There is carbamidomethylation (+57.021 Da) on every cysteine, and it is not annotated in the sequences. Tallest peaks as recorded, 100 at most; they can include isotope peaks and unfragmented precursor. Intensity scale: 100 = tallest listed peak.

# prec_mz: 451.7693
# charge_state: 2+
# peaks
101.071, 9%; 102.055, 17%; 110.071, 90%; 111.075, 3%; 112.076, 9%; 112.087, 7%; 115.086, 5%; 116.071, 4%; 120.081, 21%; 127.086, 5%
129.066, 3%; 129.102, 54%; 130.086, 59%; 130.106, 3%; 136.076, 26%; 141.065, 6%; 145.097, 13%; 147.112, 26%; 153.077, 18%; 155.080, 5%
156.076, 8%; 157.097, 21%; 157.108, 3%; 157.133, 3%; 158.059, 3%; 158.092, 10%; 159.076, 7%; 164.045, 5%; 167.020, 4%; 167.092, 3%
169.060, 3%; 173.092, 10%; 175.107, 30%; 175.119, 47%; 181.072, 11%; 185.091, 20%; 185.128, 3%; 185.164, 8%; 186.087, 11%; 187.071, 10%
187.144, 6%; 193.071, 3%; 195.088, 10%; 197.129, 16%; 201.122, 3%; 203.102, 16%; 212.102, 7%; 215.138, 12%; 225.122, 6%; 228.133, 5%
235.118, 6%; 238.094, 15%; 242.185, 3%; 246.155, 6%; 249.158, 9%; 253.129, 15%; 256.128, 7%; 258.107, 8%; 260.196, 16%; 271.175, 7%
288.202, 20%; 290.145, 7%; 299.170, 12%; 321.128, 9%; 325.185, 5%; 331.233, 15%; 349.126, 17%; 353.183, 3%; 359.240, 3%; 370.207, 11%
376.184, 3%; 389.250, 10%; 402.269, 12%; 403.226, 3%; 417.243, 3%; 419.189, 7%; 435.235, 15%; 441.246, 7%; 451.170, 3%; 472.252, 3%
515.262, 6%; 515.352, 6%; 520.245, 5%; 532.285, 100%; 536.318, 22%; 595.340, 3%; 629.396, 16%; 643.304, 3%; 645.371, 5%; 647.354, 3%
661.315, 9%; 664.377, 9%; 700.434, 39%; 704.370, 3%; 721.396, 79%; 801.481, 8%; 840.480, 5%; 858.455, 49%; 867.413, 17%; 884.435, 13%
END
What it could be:
1. TTANLAALK: 0.99
Mass error: +0.8 ppm | Matched intensity: 24% | Observed mass: 901.524 Da | Order not fixed by the main ion series: none
Peak identities:
- 129.102: y1-H2O+
- 130.086: y1-NH3+
- 130.106: y1-H2O+ 13C
- 147.112: y1+
- 175.107: a2+
- 185.091: b2-H2O+
- 203.102: b2+
- 242.185: y2-H2O+
- 256.128: b3-H2O+
- 260.196: y2+
- 331.233: y3+
- 402.269: y4+
- 515.352: y5+
- 629.396: y6+
- 700.434: y7+
- 801.481: y8+

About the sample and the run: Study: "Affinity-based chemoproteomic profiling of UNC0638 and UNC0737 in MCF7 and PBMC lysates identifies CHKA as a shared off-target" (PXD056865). Taxonomy: Homo sapiens. Affinity-based chemoproteomics was used to find protein targets of the G9a/GLP inhibitor UNC0638 and its inactive control UNC0737. A biotinylated UNC0638 analogue on streptavidin beads enriched binders from MCF7 or PBMC lysates pre-incubated with DMSO, UNC0638 or UNC0737 as competitors. Experimental condition: strain: peripheral blood mononuclear cells; material: whole cell lysate; extract: affinity pull-down on immobilised UNC0965 (biotinylated UNC0638). For digestion, trypsin was used. Acquisition instrument: Q Exactive. Peaks come from MaxQuant's processed lists, in which most multiply charged fragments are given as 1+.